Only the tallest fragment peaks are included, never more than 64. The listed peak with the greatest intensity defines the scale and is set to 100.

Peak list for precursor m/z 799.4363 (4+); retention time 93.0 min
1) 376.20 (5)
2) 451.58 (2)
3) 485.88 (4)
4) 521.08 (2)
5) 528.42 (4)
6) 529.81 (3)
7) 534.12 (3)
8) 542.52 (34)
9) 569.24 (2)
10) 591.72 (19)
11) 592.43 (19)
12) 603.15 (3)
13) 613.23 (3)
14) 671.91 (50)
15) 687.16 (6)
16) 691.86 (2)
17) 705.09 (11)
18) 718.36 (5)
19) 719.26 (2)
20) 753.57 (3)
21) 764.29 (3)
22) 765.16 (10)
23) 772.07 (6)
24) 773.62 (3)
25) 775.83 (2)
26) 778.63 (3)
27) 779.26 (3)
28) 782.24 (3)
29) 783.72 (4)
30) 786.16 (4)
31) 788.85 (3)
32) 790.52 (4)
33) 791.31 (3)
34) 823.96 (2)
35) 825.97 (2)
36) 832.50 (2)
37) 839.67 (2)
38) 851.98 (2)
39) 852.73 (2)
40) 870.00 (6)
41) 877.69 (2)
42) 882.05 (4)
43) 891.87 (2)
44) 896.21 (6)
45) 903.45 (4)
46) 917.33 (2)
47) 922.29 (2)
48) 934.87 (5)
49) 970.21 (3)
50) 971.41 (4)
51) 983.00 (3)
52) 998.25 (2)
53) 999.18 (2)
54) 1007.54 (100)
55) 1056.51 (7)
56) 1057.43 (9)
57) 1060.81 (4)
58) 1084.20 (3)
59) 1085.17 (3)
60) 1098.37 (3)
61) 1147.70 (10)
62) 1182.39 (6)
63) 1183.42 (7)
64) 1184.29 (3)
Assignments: 376.20 = y1; 671.91 = y16^3; 542.52 = b8^2; 591.72 = b9^2; 705.09 = y17^3 or b11^2
Ranked matches:
* [+229.1629]-NGIVNENIVPEGYDFVFRPISASAK[+229.1629]	90%
Formula: C140[13C]8H230N34[15N]2O42
Calculated mass: 3193.7177 Da
Bond coverage: 3 of 24
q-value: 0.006
From protein: Intermembrane lipid transfer protein VPS13A (Vps13a, Q5H8C4)
Protein's organism: Mus musculus
Observed mass: 3193.716 Da
Order not shown by the fragments: N1-I8, P10-A24

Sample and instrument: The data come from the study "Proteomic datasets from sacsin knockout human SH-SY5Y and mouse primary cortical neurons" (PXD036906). Organism(s): Mus musculus. The proteins had been digested by trypsin. The experiment used CID for fragmentation. Fragment m/z values are accurate only to about 0.5.